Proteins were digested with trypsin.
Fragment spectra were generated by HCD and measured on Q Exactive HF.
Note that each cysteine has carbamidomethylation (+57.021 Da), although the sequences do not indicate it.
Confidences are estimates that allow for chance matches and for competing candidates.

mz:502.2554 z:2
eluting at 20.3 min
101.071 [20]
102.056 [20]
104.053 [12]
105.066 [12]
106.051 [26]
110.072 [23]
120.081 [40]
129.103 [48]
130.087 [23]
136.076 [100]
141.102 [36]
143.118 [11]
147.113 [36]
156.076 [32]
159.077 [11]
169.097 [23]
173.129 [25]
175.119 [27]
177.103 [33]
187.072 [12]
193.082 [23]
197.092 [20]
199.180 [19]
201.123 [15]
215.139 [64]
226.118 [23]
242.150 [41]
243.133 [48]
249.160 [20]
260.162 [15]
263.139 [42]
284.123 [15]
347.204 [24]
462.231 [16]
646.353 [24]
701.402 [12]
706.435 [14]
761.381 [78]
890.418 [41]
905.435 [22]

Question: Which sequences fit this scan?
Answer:
1) LEGELDTAR (confidence 0.99)

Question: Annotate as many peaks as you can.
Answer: 102.056 [E immonium], 175.119 [y1], 215.139 [a2], 243.133 [b2], 347.204 [y3], 462.231 [y4], 761.381 [y7], 890.418 [y8]